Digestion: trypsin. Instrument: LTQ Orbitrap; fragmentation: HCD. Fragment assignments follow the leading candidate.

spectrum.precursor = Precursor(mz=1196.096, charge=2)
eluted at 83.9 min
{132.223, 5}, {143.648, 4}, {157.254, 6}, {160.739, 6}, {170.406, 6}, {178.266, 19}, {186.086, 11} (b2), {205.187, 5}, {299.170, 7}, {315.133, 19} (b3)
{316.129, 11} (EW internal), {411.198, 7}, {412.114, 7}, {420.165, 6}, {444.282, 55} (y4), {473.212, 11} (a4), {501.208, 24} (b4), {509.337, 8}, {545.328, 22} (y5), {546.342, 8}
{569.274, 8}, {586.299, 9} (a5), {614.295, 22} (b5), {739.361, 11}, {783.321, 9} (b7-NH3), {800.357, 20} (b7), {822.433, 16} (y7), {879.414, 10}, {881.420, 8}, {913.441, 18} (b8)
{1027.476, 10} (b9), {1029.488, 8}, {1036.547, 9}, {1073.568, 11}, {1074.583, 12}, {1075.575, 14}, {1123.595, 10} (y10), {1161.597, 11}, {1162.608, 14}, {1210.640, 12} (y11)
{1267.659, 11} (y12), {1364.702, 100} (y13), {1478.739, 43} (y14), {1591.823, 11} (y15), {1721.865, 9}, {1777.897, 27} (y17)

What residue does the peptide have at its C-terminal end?
K, that is, lysine.

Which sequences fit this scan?
GQEWIGEINPGSSTINYTPSLK, probability 0.99

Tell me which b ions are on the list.
b2, b3, b4, b5, b7, b8 and b9.

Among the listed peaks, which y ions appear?
y4, y5, y7, y10, y11, y12, y13, y14, y15 and y17.

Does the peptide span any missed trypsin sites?
There are none.

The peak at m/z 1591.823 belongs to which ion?
m/z 1591.823: y15, the last 15 residues (INPGSSTINYTPSLK), charge 1+.